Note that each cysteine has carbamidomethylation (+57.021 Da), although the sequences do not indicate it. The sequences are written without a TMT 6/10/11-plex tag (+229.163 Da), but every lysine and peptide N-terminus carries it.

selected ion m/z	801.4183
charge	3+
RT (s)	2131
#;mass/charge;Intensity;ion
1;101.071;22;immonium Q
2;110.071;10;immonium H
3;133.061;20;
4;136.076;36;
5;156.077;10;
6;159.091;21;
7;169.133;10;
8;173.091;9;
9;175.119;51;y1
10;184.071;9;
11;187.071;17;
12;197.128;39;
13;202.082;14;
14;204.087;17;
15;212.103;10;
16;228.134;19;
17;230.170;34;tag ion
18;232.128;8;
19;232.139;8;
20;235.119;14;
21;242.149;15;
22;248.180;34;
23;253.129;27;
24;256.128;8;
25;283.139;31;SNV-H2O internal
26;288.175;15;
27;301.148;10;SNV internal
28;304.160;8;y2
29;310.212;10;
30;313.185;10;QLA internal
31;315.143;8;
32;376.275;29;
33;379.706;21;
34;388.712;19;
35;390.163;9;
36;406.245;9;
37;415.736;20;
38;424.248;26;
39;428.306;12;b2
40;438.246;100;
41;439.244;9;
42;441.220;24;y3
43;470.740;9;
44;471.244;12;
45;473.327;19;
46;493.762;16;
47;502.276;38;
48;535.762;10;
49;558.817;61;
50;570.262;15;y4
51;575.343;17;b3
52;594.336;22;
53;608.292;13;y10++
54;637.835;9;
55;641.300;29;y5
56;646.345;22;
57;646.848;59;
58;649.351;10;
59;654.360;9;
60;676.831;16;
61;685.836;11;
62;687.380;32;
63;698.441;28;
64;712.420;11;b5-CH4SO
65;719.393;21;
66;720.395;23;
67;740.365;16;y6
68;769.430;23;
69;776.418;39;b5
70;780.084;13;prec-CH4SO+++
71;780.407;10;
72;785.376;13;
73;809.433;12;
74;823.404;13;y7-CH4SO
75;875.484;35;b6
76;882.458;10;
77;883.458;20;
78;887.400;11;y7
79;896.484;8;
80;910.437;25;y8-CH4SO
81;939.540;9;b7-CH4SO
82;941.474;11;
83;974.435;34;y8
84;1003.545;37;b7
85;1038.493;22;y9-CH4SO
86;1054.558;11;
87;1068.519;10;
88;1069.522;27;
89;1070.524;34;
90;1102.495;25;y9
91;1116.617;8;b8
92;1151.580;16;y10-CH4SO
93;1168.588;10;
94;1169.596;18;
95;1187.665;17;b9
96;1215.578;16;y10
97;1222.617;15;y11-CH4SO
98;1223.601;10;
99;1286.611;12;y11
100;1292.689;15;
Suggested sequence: VVM[+15.9949]SNVQLALQSM[+15.9949]VAEHER, 0.99
PTMs: oxidation on M3 and oxidation on M13
Explained intensity: 34%
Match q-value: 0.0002
Stretches of unproven order: V1-V2, S4-N5

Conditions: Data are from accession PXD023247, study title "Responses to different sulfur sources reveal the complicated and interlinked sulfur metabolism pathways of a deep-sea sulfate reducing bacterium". The origin of the sample is Oceanidesulfovibrio marinus. Sample conditions: run type: fraction series; strain: CS1; material: cells. Protease: trypsin. Instrument: Q Exactive Plus; fragmentation: HCD.